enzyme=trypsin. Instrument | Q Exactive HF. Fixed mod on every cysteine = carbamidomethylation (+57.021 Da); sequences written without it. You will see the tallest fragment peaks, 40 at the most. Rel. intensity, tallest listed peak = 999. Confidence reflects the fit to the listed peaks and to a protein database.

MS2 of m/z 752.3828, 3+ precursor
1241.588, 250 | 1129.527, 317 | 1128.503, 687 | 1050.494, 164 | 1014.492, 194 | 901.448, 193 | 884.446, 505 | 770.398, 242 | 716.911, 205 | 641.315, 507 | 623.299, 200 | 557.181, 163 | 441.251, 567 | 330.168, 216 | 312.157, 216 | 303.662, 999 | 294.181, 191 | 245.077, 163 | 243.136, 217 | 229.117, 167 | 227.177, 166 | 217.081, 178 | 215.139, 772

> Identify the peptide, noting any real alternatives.
- EISESILEILDENSEIFFK (prob. 99%)

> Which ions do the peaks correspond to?
294.181 y2 | 441.251 y3 | 770.398 y6 | 884.446 y7 | 1128.503 y9 | 1241.588 y10 | 243.136 b2 | 330.168 b3 | 901.448 b8 | 312.157 b3-H2O | 641.315 b6-H2O | 215.139 a2 | 217.081 int SE | 229.117 int LD | 245.077 int DE